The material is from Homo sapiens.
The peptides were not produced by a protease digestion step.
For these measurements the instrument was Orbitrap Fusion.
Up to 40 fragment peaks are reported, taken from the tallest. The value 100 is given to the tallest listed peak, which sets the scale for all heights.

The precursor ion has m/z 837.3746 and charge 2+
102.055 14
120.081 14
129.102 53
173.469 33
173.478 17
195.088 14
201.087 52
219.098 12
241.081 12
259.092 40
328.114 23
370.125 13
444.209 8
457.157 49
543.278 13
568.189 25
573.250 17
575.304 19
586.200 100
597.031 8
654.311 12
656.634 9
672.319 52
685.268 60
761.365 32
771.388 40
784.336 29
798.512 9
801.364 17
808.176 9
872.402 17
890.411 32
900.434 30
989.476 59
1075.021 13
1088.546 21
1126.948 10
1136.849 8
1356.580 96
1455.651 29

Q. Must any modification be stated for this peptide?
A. Yes, record cyclisation to pyroglutamate on the N-terminus.

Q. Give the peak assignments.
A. 219.098 [y2 +EA] | 575.304 [y5 +KEV] | 761.365 [y7 +GE] | 890.411 [y8 +E] | 989.476 [y9 +V] | 1088.546 [y10 +V] | 328.114 [b3 +[-17.0265]-QSE] | 457.157 [b4 +E] | 586.200 [b5 +E] | 685.268 [b6 +V] | 784.336 [b7 +V] | 1356.580 [b12] | 1455.651 [b13 +V] | 201.087 [y2-H2O] | 872.402 [y8-H2O] | 568.189 [b5-H2O] | 241.081 [int EE-H2O] | 259.092 [int EE] | 444.209 [int EGEK] | 102.055 [immonium E]

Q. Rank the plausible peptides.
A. [-17.0265]-QSEEEVVEGEKEVEA, probability 0.99

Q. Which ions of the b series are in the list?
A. b3, b4, b5, b6, b7, b12 and b13.